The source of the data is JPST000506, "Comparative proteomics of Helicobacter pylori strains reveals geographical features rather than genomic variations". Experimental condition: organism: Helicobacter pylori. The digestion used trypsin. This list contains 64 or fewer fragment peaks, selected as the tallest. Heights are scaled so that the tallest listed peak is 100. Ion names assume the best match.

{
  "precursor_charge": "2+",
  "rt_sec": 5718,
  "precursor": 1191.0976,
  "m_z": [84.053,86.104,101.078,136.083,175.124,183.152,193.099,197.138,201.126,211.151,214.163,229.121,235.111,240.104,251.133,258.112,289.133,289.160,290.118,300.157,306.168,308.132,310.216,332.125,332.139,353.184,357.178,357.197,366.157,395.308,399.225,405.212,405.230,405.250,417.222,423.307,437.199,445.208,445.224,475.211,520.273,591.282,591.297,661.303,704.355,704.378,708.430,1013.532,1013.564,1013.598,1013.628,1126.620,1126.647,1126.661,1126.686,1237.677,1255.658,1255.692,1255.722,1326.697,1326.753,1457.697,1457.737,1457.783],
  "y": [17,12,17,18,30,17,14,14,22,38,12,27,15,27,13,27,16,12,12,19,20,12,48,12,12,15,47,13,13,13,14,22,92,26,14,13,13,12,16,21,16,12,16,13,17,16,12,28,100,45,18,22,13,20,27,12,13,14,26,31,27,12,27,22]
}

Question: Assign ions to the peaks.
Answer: 175.124: y1 +R, 306.168: y2 +M, 405.230: y3 +V, 520.273: y4 +D, 591.297: y5 +A, 704.378: y6 +I, 1013.564: y9 +PLV, 1126.661: y10 +I, 1255.722: y11 +E, 1326.753: y12 +A, 1457.783: y13 +M, 229.121: b2 +VE, 357.178: b3 +Q, 289.133: y2-NH3, 1237.677: y11-H2O, 201.126: a2, 290.118: internal GYS-H2O, 300.157: internal IAD, 308.132: internal GYS, 310.216: internal PLV, 332.125: internal MAE, 399.225: internal VIAD, 445.208: internal MAEI

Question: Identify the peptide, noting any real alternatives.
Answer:
  VEQIGYSFMAEIPLVIADVMR | confident, 99%

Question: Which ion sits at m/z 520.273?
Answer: The peak at m/z 520.273 is assigned to y4, which represents the last 4 residues (DVMR), charge 1+.

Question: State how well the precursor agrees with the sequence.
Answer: The deviation from the calculated m/z of 1191.1158 is -15.3 ppm.